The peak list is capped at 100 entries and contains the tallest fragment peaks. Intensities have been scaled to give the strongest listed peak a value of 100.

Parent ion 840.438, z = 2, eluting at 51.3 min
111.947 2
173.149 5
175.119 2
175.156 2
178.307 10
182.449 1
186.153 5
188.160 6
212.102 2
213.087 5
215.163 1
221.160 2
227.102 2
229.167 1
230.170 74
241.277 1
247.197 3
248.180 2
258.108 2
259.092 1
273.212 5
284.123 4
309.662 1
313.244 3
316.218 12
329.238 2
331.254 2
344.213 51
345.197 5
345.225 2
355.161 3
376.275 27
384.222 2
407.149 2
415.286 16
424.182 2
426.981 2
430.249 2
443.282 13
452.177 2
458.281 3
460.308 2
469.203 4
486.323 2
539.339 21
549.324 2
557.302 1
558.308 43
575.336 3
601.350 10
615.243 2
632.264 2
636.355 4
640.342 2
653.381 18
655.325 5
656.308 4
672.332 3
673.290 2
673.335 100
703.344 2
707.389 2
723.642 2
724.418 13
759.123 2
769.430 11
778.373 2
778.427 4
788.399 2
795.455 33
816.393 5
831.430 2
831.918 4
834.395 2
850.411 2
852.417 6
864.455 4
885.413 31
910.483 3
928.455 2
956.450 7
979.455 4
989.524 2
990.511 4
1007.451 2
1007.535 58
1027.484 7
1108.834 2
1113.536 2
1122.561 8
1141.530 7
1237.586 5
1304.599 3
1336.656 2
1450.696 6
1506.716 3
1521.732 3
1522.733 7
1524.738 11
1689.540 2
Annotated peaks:
mz,ion
213.087,int DP
230.170,whole tag
258.108,int DAA
284.123,int PDA
316.218,a1
344.213,b1
355.161,int PDAA
376.275,y1
415.286,a2
443.282,b2
469.203,int PDAAN
539.339,y2
558.308,b3
632.264,int PDAANY
636.355,y3-NH3
653.381,y3
655.325,b4-H2O
656.308,b4-NH3
673.335,b4
707.389,y4-NH3
724.418,y4
778.427,y5-NH3
795.455,y5
831.430,precursor-H2O++
831.918,precursor-NH3++
885.413,b6
910.483,y6
928.455,a7
956.450,b7
989.524,y7-H2O
990.511,y7-NH3
1007.535,y7
1027.484,b8
1113.536,a9
1122.561,y8
1141.530,b9
1237.586,y9
1304.599,b10
1336.656,y10
Interpretation: (+229.16)-NVDDPDAANYK(+229.16)
Assignment confidence: 99%
Close rivals: none
Molecular formula: C67[13C]8H116N16[15N]2O25
Matched intensity: 76%
Bond coverage: 10 of 10
Protein: Inorganic pyrophosphatase (Ppa1, Q9D819)
Residues: 160-170
Observed mass: 1678.861 Da
Specificity: one end was not made by the enzyme
Order not fixed by the main ion series: none

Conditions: Sample source (organism): Mus musculus. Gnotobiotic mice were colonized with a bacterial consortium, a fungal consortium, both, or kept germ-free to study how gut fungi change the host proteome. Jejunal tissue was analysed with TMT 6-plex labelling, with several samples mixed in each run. Sample details: material: jejunal tissue. Protease for the digest: trypsin. Precursors were fragmented using HCD; instrument: Orbitrap Fusion Lumos.